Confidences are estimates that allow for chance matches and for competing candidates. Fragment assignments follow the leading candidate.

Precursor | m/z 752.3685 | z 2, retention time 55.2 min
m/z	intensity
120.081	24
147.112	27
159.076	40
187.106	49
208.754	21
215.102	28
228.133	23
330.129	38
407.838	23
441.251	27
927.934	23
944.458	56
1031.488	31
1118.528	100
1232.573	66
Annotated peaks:
120.081,imm F
147.112,y1
159.076,b2
228.133,internal-LN
441.251,y3
944.458,y8
1031.488,y9
1118.528,y10
1232.573,y11
Likeliest peptide: TGLNSSSSTIDFFK
Assignment confidence: 99%
Precursor error: -1.9 ppm
Protein: Chromosome transmission fidelity protein 18 (CTF18, P49956)
Organism: Saccharomyces cerevisiae
Order not shown by the fragments: T1-G2, S7-D11

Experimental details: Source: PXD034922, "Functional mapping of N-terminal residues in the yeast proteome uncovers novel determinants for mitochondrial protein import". Sample from Saccharomyces cerevisiae. Experimental condition: strain: BY4741; material: cells; genotype: NAT3-protein A tagged; treatment: bait Nat3p (NatB); extract: IgG affinity purification of translating ribosomes (sel-TRAP). Protease for the digest: trypsin. Spectra were acquired by HCD fragmentation; the instrument was Q Exactive.